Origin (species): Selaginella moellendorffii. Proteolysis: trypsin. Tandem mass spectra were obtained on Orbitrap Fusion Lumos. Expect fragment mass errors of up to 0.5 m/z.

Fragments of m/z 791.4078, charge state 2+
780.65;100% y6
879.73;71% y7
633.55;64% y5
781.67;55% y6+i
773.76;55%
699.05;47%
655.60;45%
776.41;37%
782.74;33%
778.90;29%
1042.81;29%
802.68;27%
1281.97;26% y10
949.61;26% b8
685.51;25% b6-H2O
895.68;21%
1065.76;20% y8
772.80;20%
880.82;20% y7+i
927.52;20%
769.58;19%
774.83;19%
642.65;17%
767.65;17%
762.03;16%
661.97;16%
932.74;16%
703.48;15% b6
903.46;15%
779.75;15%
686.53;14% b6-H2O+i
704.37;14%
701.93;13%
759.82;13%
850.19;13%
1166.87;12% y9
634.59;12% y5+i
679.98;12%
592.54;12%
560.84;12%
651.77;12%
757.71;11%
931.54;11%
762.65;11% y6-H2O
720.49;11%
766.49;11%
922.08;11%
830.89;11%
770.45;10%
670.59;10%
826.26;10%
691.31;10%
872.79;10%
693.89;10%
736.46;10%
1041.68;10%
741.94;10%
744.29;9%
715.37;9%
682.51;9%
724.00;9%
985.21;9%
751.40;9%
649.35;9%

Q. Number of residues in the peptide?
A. 13 residues long.

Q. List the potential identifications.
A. NSVDTWVFPTLFR - confident, 99%

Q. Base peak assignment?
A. That's y6 at m/z 780.65, in other words the last 6 residues (FPTLFR), charge 1+.